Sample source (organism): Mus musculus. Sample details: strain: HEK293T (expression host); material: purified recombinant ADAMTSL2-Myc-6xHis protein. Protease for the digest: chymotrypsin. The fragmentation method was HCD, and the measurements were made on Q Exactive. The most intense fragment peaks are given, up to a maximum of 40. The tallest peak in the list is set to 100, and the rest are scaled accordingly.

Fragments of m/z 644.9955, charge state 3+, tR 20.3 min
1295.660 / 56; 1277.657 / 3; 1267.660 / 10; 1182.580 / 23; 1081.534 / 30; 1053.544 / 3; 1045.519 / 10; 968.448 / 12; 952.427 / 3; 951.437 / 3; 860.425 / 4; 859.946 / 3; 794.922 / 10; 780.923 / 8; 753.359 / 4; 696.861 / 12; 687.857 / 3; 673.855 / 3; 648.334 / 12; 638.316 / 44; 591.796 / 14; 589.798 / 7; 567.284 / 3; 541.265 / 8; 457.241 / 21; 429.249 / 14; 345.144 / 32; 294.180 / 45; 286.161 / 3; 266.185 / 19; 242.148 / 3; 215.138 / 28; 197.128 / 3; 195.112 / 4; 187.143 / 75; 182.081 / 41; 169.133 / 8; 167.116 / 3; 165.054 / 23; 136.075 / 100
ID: TLLQSPHMHHLPPVYY
Chance of being right: 0.90
Mods: none
Matched intensity: 80%
Protein match: ADAMTS-like protein 2 (Adamtsl2, Q7TSK7)
Protein positions: 329-344
Species: Mus musculus
Stretches of unproven order: T1-L2, L3-H9, P13-V14
Matched peaks:
- 136.08: immonium Y
- 167.12: int PP-CO
- 182.08: y1
- 187.14: a2
- 195.11: int PP
- 197.13: b2-H2O
- 215.14: b2
- 242.15: int LQ
- 294.18: int PPV
- 345.14: y2
- 457.24: int PPVY
- 541.27: y4
- 591.80: b10++
- 638.32: y5
- 648.33: b11++
- 687.86: b12-H2O++
- 696.86: b12++
- 753.36: int PHMHHL
- 794.92: b14++
- 1045.52: b9
- 1182.58: b10
- 1267.66: a11
- 1277.66: b11-H2O
- 1295.66: b11